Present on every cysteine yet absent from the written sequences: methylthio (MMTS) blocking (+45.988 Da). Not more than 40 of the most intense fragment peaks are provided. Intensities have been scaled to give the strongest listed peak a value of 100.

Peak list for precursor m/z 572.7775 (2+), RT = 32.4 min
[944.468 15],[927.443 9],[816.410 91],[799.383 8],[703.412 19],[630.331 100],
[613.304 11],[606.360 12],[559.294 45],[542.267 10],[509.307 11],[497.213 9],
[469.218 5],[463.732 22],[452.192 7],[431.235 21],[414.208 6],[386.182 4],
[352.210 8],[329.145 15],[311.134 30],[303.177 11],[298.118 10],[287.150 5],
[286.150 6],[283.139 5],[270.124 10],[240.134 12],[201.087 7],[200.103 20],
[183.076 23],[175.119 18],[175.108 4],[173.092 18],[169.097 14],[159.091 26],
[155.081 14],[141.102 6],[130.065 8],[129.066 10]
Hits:
#1 EAQWAQQQR (99%)
Chemical formula: C48H73N17O16; Precursor mass error: -1.5 ppm; Share of listed intensity explained: 74%; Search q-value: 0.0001; Protein match: Plasma membrane ATPase (AXG93_3856s1110, A0A176VXJ0); Taxon: Marchantia polymorpha
Peak identities: y5 630.331 | y6 816.410 | y4 559.294 | b3-H2O 311.134 | W immonium 159.091 | b2-H2O 183.076 | y3 431.235 | int AQ 200.103 | y1 175.119 | a2 173.092 | b3 329.145 | y7 944.468 | y2 303.177 | y5-NH3 613.304 | y4-NH3 542.267 | y7-NH3 927.443 | b4-H2O 497.213 | y6-NH3 799.383 | b2 201.087 | y3-NH3 414.208 | y2-NH3 286.150 | int AQW 386.182

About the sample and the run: Source species: Marchantia polymorpha. Proteins were cut into peptides with trypsin. Note that the data were acquired on Orbitrap Exploris 480 with HCD fragmentation.